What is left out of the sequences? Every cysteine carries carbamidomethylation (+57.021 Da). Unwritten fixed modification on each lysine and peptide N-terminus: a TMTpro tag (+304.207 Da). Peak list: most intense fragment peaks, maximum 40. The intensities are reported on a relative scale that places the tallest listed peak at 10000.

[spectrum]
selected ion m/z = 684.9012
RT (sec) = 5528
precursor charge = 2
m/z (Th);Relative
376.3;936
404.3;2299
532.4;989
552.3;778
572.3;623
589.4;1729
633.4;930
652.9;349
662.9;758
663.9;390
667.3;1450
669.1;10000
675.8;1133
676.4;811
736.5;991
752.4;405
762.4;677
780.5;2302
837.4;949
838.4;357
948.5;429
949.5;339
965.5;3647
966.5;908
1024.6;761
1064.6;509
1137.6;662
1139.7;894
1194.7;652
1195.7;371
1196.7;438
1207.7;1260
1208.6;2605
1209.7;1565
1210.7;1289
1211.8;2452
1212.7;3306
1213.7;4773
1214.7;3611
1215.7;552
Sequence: VQTFPFLGR
Match confidence: almost certain, 99%
Other contenders: none found
Modified residues: only the fixed ones; Elemental formula: C59[13C]7H102N14[15N]2O15; Monoisotopic mass: 1367.7886 Da; Error: -0.6 ppm; Cleavages seen: 7 of 8; Species: Homo sapiens; Measured neutral mass: 1367.788 Da; Order taken from the database: P5-F6
Fragment assignments: a1 (376.3) | b1 (404.3) | b2 (532.4) | y5-NH3 (572.3) | y5 (589.4) | b3 (633.4) | precursor-H2O^2 (675.8) | y6 (736.5) | b4-H2O (762.4) | b4 (780.5) | y7 (837.4) | y7 M+1 (838.4) | y8-NH3 (948.5) | y8 (965.5) | y8 M+1 (966.5) | b6 (1024.6) | b7 (1137.6) | b8 (1194.7) | b8 M+1 (1195.7)

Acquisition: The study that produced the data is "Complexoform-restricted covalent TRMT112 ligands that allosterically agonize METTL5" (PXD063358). The sample was taken from Homo sapiens. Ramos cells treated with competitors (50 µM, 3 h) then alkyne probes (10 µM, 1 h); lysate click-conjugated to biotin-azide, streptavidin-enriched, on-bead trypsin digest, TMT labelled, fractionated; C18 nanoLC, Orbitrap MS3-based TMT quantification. Experimental condition: strain: Ramos; material: cells; extract: streptavidin enrichment of probe-labelled proteins (protein-directed ABPP); method: TMT multiplex, MS3, Orbitrap; multiplexed conditions: DMSO or competitors FWG-1A, FWG-1B, FWG-2A, FWG-2B (50 µM, 3 h) followed by alkyne probes FWG-3A, FWG-3B, FWG-4A, FWG-4B (10 µM, 1 h); fraction: 01. Digestion was done with trypsin. Fragmentation was carried out by CID. Expect fragment mass errors of up to 0.5 m/z.